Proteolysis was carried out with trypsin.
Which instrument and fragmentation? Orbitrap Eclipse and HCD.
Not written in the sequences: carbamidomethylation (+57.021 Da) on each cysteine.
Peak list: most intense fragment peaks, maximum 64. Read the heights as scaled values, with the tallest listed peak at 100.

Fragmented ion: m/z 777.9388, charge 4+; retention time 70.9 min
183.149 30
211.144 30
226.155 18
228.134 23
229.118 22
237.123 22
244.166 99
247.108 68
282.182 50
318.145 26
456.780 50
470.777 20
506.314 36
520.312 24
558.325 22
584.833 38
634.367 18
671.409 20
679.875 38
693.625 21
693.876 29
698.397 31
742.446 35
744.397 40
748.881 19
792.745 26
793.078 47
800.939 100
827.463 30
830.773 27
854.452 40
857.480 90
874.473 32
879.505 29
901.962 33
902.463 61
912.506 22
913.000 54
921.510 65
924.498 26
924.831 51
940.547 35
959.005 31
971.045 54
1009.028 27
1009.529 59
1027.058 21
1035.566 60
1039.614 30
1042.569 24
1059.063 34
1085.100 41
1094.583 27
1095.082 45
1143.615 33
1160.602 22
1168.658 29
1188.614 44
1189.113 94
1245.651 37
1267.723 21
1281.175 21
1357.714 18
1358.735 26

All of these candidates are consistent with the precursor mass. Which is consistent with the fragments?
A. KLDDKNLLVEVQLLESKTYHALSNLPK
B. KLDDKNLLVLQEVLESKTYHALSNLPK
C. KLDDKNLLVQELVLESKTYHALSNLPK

A - KLDDKNLLVEVQLLESKTYHALSNLPK.

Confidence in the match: almost certain
Ions assigned: 183.149 -> internal LP-CO, 211.144 -> internal LP, 226.155 -> y2-H2O, 228.134 -> internal NL, 229.118 -> internal LD, 244.166 -> y2, 470.777 -> b8²⁺, 520.312 -> b9²⁺, 558.325 -> y5, 584.833 -> b10²⁺, 634.367 -> b11²⁺, 671.409 -> y6, 679.875 -> y12²⁺, 698.397 -> b12²⁺, 742.446 -> y7, 744.397 -> y13²⁺, 800.939 -> y14²⁺, 827.463 -> b7, 857.480 -> y15²⁺, 879.505 -> y8, 912.506 -> y16-H2O²⁺, 913.000 -> y16-NH3²⁺, 921.510 -> y16²⁺, 940.547 -> b8, 971.045 -> y17²⁺, 1027.058 -> y18-NH3²⁺, 1035.566 -> y18²⁺, 1039.614 -> b9, 1042.569 -> y9, 1085.100 -> y19²⁺, 1143.615 -> y10, 1168.658 -> b10, 1267.723 -> b11, 1358.735 -> y12